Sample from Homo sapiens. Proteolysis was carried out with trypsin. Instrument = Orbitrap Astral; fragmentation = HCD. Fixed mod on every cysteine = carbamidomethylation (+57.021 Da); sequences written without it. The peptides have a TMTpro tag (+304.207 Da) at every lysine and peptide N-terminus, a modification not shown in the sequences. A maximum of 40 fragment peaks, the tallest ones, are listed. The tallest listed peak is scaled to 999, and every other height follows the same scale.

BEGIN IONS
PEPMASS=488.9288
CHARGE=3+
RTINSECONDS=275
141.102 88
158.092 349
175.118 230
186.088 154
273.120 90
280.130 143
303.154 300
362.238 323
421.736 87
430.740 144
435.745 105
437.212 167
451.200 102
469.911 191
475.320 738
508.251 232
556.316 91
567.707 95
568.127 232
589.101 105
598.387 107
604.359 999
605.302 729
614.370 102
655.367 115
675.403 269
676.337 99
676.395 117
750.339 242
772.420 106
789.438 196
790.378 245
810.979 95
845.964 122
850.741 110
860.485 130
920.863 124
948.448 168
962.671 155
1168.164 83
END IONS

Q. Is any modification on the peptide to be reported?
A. None to report.

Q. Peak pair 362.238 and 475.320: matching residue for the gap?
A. Difference 113.082, in line with leucine or isoleucine (L/I) (residue mass 113.084).

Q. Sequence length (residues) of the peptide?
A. A total of 11 residues.

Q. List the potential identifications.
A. GLEANAPAFDR [very strong, 99%]

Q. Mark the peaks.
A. 158.092 (y1-NH3); 175.118 (y1); 186.088 (internal-AN); 273.120 (y2-NH3); 303.154 (y5²⁺); 362.238 (b1); 437.212 (y3); 475.320 (b2); 508.251 (y4); 604.359 (b3); 605.302 (y5); 675.403 (b4); 676.337 (y6); 772.420 (b5-NH3); 789.438 (b5); 790.378 (y7); 860.485 (b6)

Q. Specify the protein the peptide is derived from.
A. Synaptojanin-2 (SYNJ2, O15056), residues 276 to 286.

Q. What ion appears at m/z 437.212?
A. Ion: y3. m/z: 437.212. Corresponds to the last 3 residues (FDR), charge 1+.